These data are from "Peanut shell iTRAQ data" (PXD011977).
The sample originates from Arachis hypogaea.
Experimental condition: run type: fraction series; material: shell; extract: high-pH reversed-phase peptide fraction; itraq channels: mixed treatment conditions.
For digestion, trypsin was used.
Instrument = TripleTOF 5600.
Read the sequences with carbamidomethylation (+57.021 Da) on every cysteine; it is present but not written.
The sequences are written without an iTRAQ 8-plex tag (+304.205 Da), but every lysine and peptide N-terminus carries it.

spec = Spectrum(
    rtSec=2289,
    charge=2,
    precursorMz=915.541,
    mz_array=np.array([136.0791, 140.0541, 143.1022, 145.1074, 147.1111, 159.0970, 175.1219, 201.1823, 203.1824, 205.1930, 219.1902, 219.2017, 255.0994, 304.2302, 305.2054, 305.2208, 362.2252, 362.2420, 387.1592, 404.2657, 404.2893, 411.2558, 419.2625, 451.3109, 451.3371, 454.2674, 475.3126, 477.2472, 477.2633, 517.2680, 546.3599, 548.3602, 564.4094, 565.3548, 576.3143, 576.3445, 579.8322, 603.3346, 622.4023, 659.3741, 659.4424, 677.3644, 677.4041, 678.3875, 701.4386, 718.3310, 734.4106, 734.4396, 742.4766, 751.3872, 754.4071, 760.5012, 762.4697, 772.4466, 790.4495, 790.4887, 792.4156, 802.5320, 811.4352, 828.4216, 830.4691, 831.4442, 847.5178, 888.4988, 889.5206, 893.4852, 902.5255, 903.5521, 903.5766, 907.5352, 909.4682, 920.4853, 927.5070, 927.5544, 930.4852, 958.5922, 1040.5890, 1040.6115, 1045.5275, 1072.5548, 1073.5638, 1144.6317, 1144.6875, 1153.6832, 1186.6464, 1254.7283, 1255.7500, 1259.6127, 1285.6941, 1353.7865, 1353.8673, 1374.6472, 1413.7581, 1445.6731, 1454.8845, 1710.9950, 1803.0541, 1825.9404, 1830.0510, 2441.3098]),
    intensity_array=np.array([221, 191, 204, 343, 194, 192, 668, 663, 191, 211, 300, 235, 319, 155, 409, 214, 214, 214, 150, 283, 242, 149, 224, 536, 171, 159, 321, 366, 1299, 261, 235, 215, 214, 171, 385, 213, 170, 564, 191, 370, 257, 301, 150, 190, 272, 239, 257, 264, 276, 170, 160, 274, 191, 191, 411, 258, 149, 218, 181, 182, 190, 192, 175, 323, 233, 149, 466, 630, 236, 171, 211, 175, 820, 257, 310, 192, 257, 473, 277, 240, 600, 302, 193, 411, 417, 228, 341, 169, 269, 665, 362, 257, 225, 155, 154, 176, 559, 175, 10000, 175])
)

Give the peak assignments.
175.1219 → y1+
517.2680 → y4+
830.4691 → y7+
927.5070 → y8+
1040.6115 → y9+
1153.6832 → y10+
1254.7283 → y11+
1353.7865 → y12+
677.4041 → y12++
362.2252 → b1+
477.2633 → b2+
576.3143 → b3+
677.3644 → b4+
790.4495 → b5+
903.5521 → b6+
387.1592 → y3-NH3+
659.3741 → b4-H2O+
772.4466 → b5-H2O+
1830.0510 → prec+

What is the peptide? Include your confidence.
GDVTILPTLVINDR
Confidence: 0.99
Could also be: none

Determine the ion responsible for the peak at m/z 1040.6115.
The peak at m/z 1040.6115 is y9+: the last 9 residues (LPTLVINDR), charge 1+.

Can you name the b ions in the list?
b1, b2, b3, b4, b5 and b6.

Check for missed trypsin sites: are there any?
It has none.